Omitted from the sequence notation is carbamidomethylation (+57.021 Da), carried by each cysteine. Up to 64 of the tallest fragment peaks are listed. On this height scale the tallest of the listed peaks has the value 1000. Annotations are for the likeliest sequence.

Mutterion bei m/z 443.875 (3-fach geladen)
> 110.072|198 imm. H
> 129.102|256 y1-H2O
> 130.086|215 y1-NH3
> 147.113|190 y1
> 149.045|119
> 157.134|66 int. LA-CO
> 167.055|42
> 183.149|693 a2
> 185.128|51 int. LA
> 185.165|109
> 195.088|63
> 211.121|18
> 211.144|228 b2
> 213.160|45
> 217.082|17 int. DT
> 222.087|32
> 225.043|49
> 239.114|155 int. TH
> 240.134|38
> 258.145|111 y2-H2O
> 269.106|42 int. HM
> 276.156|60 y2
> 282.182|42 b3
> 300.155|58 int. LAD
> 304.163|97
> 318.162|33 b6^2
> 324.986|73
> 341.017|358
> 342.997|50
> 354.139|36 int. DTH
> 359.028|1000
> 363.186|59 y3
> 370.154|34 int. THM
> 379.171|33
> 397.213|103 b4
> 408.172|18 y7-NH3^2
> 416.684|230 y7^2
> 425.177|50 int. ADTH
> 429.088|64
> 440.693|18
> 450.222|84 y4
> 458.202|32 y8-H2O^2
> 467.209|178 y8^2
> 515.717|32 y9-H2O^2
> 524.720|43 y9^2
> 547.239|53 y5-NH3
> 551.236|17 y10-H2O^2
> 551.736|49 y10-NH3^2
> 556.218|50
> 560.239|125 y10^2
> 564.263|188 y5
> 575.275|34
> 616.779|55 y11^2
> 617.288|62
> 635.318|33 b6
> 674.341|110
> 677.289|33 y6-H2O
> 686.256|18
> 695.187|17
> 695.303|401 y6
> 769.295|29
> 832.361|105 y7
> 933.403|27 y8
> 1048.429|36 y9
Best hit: PLADTHMNSSEK (0.99)
PTMs: none
Formula: C54H88N16O21S
Calculated mass: 1328.6031 Da
Explained intensity: 64%
Cleavages seen: 11 of 11
Organism: Homo sapiens

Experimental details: The sample analysed here came from Homo sapiens. The technique used to fragment the peptides was HCD.